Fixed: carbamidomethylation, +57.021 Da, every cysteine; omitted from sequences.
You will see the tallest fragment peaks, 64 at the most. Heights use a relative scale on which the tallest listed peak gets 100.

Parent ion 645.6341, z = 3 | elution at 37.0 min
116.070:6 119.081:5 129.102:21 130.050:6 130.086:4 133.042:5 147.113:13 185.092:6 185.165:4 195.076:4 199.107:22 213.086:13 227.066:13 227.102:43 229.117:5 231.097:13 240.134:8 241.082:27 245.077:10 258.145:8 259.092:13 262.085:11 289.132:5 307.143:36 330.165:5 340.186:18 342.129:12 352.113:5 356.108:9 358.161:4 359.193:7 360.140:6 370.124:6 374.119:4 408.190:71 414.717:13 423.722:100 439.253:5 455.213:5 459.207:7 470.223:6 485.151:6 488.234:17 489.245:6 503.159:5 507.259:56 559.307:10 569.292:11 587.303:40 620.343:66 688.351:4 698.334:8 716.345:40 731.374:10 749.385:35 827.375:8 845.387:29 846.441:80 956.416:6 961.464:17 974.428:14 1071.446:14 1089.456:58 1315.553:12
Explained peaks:
423.72 y_7^2
846.44 y_7
408.19 y_3
620.34 y_5
1089.46 b_9
507.26 y_4
227.10 internal PE
587.30 b_5
716.35 b_6
307.14 y_2
749.39 y_6
845.39 b_7
241.08 internal EE-H2O
199.11 internal PE-CO
129.10 y_1-H2O
340.19 internal PEL
488.23 b_4
961.46 y_8
1071.45 b_9-H2O
974.43 b_8
259.09 internal EE
414.72 y_7-H2O^2
231.10 internal ET
213.09 internal DP
147.11 y_1
227.07 internal ED-H2O
1315.55 b_11
342.13 internal EDP
569.29 b_5-H2O
262.09 internal TC
731.37 y_6-H2O
559.31 a_5
245.08 internal ED
356.11 internal EED-H2O
258.15 b_2
827.38 b_7-H2O
240.13 b_2-H2O
698.33 b_6-H2O
359.19 b_3
459.21 internal ETEV
470.22 b_4-H2O
956.42 b_8-H2O
185.09 internal DP-CO
489.25 y_4-H2O
360.14 internal ETE
330.17 internal TEV
455.21 internal DPEL
503.16 internal EEED
439.25 internal PELV
229.12 internal EV
289.13 y_2-H2O
133.04 imm(C(cam))
358.16 internal EVE
374.12 internal EED
130.09 y_1-NH3
688.35 a_6
Best candidate: KETEVEEEDPELVTCK, probability 99%
Precursor error: -1.1 ppm
Matched intensity: 96%
Bonds covered: 14 of 15
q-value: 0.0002
Precursor neutral mass: 1933.880 Da
Order not fixed by the main ion series: K1-E2

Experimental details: Sample details: organism: Glycine max; material: soybean protein isolate; extract: alkaline extraction, acid precipitation, soluble at pH 7.2, ultrafiltration 3 kDa. The proteins were cleaved with trypsin. Mass spectrometer: Orbitrap Exploris 480. Fragmentation method: HCD.